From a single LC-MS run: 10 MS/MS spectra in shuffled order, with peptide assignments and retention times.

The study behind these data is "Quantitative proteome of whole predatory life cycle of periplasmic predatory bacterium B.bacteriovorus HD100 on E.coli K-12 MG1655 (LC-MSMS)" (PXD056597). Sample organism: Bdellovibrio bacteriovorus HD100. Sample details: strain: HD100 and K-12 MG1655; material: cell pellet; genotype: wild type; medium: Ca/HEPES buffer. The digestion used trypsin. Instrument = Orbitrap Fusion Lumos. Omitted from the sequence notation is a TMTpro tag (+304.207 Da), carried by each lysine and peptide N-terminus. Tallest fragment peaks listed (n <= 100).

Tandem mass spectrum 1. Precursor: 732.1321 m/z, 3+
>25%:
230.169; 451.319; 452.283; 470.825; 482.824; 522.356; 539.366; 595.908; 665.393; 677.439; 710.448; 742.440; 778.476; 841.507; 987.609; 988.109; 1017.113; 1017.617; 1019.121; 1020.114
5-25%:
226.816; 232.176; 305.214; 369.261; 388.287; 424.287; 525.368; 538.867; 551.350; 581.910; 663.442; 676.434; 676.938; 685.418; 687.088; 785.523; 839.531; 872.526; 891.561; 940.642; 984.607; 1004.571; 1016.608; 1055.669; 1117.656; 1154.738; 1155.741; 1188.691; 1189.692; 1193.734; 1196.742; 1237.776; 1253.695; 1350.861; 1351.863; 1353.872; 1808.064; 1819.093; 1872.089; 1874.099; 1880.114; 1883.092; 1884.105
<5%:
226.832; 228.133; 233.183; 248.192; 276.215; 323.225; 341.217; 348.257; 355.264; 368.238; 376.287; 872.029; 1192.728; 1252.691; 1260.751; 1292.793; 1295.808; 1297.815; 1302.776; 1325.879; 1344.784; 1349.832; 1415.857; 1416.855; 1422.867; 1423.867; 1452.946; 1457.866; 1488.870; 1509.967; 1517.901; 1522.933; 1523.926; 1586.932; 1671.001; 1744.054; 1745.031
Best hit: KLNLLYVGYAK
Match probability: 99%
Ions assigned:
y1 +K	451.319
y2 +A	522.356
y3 +Y	685.418
y4 +G	742.440
y5 +V	841.507
y6 +Y	1004.571
y7 +L	1117.656
y9 +NL	1344.784
y10 +L	1457.866
b1++ +K	369.261
b3++ +LN	482.824
b4++ +L	539.366
b5++ +L	595.908
b6 +Y	1353.872
b6++	677.439
b7 +V	1452.946
b8 +G	1509.967
b10 +YA	1744.054
b10++	872.526
a6	1325.879
int. LNL	341.217
tag ion	305.214
Apparently also in the isolation window: FVNILM(+15.99)VDGKK (3+, m/z 731.45): b2 551.350, b3 665.393, b4 778.476, b5 891.561, y3 940.642, y4 1055.669, y5 1154.738, b8 1252.691
RT: 80.1 min

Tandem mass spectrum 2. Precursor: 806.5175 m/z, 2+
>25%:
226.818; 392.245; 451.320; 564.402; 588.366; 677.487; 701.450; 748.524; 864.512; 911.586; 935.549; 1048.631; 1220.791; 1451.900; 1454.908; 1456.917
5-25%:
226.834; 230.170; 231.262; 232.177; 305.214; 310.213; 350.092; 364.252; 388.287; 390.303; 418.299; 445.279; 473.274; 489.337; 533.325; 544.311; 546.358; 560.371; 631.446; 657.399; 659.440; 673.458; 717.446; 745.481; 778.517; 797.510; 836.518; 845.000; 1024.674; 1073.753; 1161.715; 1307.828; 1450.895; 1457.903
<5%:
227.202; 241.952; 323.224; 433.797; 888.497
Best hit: SPVLYALLK
Match probability: 99%
Ions assigned:
y1 +K	451.320
y2 +L	564.402
y3 +L	677.487
y4 +A	748.524
y5 +Y	911.586
y6 +L	1024.674
y8 +PV	1220.791
b1 +S	392.245
b3 +PV	588.366
b4 +L	701.450
b5 +Y	864.512
b6 +A	935.549
b7 +L	1048.631
b8 +L	1161.715
a1	364.252
a3	560.371
a4	673.458
a5	836.518
parent-H2O++	797.510
int. PVL	310.213
int. PVLY	473.274
int. PVLYA	544.311
int. PVLYAL	657.399
tag ion	305.214
RT: 88.5 min

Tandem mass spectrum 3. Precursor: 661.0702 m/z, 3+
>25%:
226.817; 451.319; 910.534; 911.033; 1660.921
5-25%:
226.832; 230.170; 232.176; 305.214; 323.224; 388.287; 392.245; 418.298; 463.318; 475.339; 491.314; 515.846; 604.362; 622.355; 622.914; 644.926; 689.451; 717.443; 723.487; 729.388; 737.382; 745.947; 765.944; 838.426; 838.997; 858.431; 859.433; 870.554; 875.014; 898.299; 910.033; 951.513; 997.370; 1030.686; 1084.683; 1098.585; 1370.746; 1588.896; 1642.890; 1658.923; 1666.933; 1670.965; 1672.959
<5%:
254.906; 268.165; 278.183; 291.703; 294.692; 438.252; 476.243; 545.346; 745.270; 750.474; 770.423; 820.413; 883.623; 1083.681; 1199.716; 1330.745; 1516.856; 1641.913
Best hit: SVMDTIFKK
Match probability: 99%
Ions assigned:
y1 +K	451.319
y2 +K	883.623
y3 +F	1030.686
y3++	515.846
y5++ +TI	622.914
y7++ +MD	745.947
b1 +S	392.245
b2 +V	491.314
b3 +M	622.355
b4 +D	737.382
b5 +T	838.426
b6 +I	951.513
b7 +F	1098.585
b8++ +K	765.944
b5-H2O	820.413
a2	463.318
tag ion	305.214
RT: 76.1 min

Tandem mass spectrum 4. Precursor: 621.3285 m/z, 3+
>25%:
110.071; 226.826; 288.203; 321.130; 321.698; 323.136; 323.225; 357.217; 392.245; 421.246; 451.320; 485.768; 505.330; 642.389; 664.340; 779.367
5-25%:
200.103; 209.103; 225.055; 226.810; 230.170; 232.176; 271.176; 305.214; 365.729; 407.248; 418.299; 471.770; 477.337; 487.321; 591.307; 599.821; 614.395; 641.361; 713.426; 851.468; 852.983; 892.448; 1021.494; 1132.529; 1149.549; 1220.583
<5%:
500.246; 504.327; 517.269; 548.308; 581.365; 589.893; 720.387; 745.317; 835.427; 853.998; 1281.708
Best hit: SLHAQEIDFNDIR
Match probability: 99%
Ions assigned:
y2 +IR	288.203
y4 +ND	517.269
y5 +F	664.340
y6 +D	779.367
y7 +I	892.448
y8 +E	1021.494
y9 +Q	1149.549
y10 +A	1220.583
b1 +S	392.245
b2 +L	505.330
b3 +H	642.389
b3++	321.698
b4 +A	713.426
b4++	357.217
b5++ +Q	421.246
b6++ +E	485.768
b8++ +ID	599.821
y2-NH3	271.176
y4-NH3	500.246
y9-NH3	1132.529
b2-H2O	487.321
b8-NH3++	591.307
b12-H2O++	835.427
a2	477.337
a3	614.395
int. AQ	200.103
int. HA	209.103
H immonium	110.071
tag ion	305.214
RT: 61.8 min

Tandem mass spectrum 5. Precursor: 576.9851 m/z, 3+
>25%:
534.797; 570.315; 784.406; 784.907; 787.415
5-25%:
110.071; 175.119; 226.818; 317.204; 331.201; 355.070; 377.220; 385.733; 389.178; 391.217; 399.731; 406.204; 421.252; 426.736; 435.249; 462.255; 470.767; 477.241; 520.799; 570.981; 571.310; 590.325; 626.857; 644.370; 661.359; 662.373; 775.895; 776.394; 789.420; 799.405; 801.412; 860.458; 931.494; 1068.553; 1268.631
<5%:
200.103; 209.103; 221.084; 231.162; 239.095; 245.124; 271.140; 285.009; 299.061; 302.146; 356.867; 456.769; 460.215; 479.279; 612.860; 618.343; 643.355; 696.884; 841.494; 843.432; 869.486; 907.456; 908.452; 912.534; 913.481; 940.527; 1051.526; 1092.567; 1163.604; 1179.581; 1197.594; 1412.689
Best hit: RAEHAAQALASGSR
Match probability: 99%
Ions assigned:
y1 +R	175.119
y4 +SGS	406.204
y5 +A	477.241
y6 +L	590.325
y7 +A	661.359
y8 +Q	789.420
y9 +A	860.458
y10 +A	931.494
y11 +H	1068.553
y12 +E	1197.594
y13 +A	1268.631
b1++ +R	231.162
b3++ +AE	331.201
b4++ +H	399.731
b5 +A	869.486
b5++	435.249
b6 +A	940.527
b6++	470.767
b7++ +Q	534.797
b8++ +A	570.315
b9++ +L	626.857
b10++ +A	662.373
y2-NH3	245.124
y3-NH3	302.146
y4-NH3	389.178
y5-NH3	460.215
y7-H2O	643.355
y9-NH3	843.432
y10-H2O	913.481
y11-NH3	1051.526
y12-H2O	1179.581
b3-NH3	644.370
b4-NH3++	391.217
b5-NH3++	426.736
b6-NH3++	462.255
b9-NH3++	618.343
b11-H2O++	696.884
a5	841.494
a6	912.534
parent-H2O+++	570.981
parent-NH3+++	571.310
int. AQ	200.103
int. HA	209.103
int. AAQ	271.140
H immonium	110.071
RT: 32.9 min

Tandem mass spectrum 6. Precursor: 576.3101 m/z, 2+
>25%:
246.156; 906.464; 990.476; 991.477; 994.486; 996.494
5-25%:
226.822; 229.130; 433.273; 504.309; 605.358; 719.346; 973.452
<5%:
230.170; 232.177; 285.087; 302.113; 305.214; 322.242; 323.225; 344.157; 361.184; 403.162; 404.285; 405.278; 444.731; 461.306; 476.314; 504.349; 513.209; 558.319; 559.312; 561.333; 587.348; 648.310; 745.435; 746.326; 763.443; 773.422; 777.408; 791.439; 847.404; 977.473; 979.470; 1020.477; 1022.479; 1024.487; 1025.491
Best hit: QATWDAR
Match probability: 95%
Ions assigned:
y2 +AR	246.156
y3 +D	361.184
y5 +TW	648.310
y6 +A	719.346
b1 +Q	433.273
b2 +A	504.309
b3 +T	605.358
b4 +W	791.439
b5 +D	906.464
y2-NH3	229.130
y3-NH3	344.157
b3-H2O	587.348
b4-H2O	773.422
a1	405.278
a2	476.314
a4	763.443
int. WD	302.113
int. TWD	403.162
tag ion	305.214
RT: 40.2 min

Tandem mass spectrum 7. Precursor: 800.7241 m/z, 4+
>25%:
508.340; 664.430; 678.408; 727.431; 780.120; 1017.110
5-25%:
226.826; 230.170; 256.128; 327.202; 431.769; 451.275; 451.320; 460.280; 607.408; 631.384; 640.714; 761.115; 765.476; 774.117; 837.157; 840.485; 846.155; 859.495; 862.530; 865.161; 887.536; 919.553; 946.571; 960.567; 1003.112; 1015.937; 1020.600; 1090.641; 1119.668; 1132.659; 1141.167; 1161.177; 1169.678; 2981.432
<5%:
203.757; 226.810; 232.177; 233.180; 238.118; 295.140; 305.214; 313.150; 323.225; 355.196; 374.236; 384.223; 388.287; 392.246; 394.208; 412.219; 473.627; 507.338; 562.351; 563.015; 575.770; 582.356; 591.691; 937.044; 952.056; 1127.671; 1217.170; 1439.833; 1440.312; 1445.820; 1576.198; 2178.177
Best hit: SGLGRPNKPIGSFLFTGPTGVGK
Match probability: 99%
Ions assigned:
y1 +K	451.320
y2 +G	508.340
y3 +V	607.408
y4 +G	664.430
y5 +T	765.476
y6 +P	862.530
y6++	431.769
y7 +G	919.553
y7++	460.280
y8 +T	1020.600
b1 +S	392.246
b3 +GL	562.351
b8+++	473.627
b12+++	591.691
b13++ +F	960.567
b13+++	640.714
b14++ +L	1017.110
b14+++	678.408
b15++ +F	1090.641
b15+++	727.431
b16++ +T	1141.167
b16+++	761.115
b17++ +G	1169.678
b17+++	780.120
b19+++ +PT	846.155
b20+++ +G	865.161
y5-H2O++	374.236
y7-H2O++	451.275
b13-NH3++	952.056
b16-NH3++	1132.659
int. TGP-H2O	238.118
int. TGP	256.128
int. GPTG	313.150
int. PIGS	355.196
int. PTGVG	412.219
tag ion	305.214
RT: 77.7 min

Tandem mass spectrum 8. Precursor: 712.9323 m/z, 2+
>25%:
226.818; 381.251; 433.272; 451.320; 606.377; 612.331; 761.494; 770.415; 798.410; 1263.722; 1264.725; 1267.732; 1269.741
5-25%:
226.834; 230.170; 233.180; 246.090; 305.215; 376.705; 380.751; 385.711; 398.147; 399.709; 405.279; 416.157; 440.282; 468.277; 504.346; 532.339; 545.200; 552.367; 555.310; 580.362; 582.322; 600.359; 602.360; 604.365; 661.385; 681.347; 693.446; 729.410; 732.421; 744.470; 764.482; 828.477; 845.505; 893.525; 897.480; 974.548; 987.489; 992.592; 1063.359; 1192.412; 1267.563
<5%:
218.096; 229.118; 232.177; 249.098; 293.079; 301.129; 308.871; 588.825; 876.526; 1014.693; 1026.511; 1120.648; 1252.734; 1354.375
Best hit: QVEALEK
Match probability: 99%
Ions assigned:
y1 +K	451.320
y2 +E	580.362
y3 +L	693.446
y4 +A	764.482
y5 +E	893.525
y6 +V	992.592
b1 +Q	433.272
b2 +V	532.339
b3 +E	661.385
b4 +A	732.421
b5 +L	845.505
b6 +E	974.548
b5-NH3	828.477
a1	405.279
a2	504.346
tag ion	305.215
Apparently also in the isolation window: YSGWVESSDNDEHYDPGKR (4+, m/z 713.09): b2 555.310, b3 612.331, y4 761.494, b4 798.410, y5 876.526, b5 897.480
RT: 53.4 min

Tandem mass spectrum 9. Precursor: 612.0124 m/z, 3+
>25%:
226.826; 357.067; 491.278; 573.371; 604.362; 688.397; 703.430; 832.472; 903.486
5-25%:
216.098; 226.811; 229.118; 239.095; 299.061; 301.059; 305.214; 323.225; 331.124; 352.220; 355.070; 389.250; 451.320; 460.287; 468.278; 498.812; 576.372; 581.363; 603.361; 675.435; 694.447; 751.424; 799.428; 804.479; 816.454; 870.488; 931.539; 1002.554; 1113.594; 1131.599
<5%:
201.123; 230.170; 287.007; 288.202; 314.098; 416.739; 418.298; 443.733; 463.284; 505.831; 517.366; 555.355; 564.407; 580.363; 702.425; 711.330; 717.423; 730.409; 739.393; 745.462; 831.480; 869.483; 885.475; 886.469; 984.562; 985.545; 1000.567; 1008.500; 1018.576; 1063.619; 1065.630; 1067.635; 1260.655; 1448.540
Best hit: GELVEVSQDLATIR
Match probability: 99%
Ions assigned:
y2 +IR	288.202
y3 +T	389.250
y4 +A	460.287
y5 +L	573.371
y6 +D	688.397
y7 +Q	816.454
y8 +S	903.486
y9 +V	1002.554
y10 +E	1131.599
b2 +GE	491.278
b3 +L	604.362
b4 +V	703.430
b5 +E	832.472
b6 +V	931.539
b7 +S	1018.576
y5-H2O	555.355
y7-NH3	799.428
y8-H2O	885.475
y8-NH3	886.469
y8-NH3++	443.733
y10-H2O	1113.594
b7-H2O	1000.567
a2	463.284
a3	576.372
a4	675.435
a5	804.479
int. VE-CO	201.123
int. SQ	216.098
int. VE	229.118
int. SQD	331.124
tag ion	305.214
RT: 81.3 min

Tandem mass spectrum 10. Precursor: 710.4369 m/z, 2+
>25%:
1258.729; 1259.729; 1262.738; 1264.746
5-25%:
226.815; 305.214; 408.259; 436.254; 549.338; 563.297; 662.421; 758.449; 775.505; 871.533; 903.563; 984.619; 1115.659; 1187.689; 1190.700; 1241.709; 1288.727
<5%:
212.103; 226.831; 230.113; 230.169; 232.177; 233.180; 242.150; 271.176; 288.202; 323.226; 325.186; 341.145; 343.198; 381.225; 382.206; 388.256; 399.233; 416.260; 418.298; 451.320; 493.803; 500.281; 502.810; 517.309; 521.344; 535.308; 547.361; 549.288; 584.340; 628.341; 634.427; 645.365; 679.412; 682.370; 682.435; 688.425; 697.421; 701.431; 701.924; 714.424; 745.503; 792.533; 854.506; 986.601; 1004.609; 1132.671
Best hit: MILLQTQLR
Match probability: 99%
Ions assigned:
y2 +LR	288.202
y3 +Q	416.260
y4 +T	517.309
y5 +Q	645.365
y6 +L	758.449
y7 +L	871.533
y8 +I	984.619
b1 +M	436.254
b2 +I	549.338
b3 +L	662.421
b4 +L	775.505
b5 +Q	903.563
b6 +T	1004.609
b7 +Q	1132.671
y2-NH3	271.176
y3-NH3	399.233
y4-NH3	500.281
y5-NH3	628.341
y7-NH3	854.506
b6-H2O	986.601
a1	408.259
a2	521.344
a3	634.427
parent-H2O++	701.431
parent-NH3++	701.924
int. LQT-H2O	325.186
int. LQT	343.198
tag ion	305.214
RT: 78.7 min